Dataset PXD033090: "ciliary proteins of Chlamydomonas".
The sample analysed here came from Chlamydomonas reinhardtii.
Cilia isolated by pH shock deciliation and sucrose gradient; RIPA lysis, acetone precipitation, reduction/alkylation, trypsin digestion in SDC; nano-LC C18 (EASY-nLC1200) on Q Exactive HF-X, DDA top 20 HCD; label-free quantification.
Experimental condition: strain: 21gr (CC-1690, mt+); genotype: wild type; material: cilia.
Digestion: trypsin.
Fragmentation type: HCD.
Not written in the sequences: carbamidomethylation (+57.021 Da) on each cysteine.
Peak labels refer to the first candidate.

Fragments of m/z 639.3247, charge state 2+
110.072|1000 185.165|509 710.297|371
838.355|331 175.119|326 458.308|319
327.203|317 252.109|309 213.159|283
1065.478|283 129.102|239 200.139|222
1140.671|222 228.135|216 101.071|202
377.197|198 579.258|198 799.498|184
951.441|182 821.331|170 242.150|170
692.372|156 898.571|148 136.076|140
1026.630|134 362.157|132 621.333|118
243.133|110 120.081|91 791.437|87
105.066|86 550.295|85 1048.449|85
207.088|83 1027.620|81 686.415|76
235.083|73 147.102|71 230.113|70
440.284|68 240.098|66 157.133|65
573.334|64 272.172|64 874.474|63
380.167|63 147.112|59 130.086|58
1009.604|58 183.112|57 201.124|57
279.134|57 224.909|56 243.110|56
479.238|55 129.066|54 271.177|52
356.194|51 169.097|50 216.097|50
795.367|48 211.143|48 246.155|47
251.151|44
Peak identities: 175.12 (y1), 246.16 (y2), 377.20 (y3), 579.26 (y5), 710.30 (y6), 838.36 (y7), 951.44 (y8), 1065.48 (y9), 213.16 (b2), 327.20 (b3), 440.28 (b4), 821.33 (y7-NH3), 1048.45 (y9-NH3), 185.17 (a2), 356.19 (int. NLQ), 101.07 (Imm-Q)
Candidates, best first:
1. VLNLQMSDMAR (very strong, 99%)
Theoretical neutral mass: 1276.6268 Da | Precursor mass error: +6.3 ppm | Intensity explained: 38% | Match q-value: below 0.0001 | Source protein: Dynein-1-beta heavy chain, flagellar inner arm I1 complex (DHC10, Q9MBF8) | Order taken from the database: V1-L2, S7-D8
Probable co-eluting peptide: HNQVLLDGIIR [z=2] - 252.11 (b2), 380.17 (b3), 458.31 (y4), 479.24 (b4), 573.33 (y5), 799.50 (y7), 898.57 (y8), 1026.63 (y9), 1140.67 (y10)